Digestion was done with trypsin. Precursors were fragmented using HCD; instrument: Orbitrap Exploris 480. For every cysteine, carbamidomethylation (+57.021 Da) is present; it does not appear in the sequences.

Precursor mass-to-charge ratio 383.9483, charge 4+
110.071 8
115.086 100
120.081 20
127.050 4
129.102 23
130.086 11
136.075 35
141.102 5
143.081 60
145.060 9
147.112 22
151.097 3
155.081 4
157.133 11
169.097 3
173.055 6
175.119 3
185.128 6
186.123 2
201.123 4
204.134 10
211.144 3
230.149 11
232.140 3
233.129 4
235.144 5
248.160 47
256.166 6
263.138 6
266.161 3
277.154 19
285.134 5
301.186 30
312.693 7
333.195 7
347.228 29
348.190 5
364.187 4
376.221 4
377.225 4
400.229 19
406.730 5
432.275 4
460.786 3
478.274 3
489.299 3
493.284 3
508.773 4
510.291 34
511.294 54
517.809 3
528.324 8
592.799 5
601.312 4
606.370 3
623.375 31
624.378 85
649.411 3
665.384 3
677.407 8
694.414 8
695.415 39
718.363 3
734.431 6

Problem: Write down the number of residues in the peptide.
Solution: It contains 14 residues.

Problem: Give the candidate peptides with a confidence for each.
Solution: APYGQGFFHKPAGR
Confidence: 0.99
Also possible: -

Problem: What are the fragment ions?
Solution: imm. H 110.071, imm. F 120.081, imm. Y 136.075, a2 141.102, b2 169.097, y1 175.119, y2 232.140, y6^2 333.195, y4 400.229, y7^2 406.730, y9^2 508.773, y5-NH3 511.294, y5 528.324, y11-NH3^2 592.799, y11^2 601.312, y6 665.384

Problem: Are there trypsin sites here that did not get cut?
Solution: None present.

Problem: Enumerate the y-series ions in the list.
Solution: y1, y2, y4, y5, y6, y7, y9 and y11.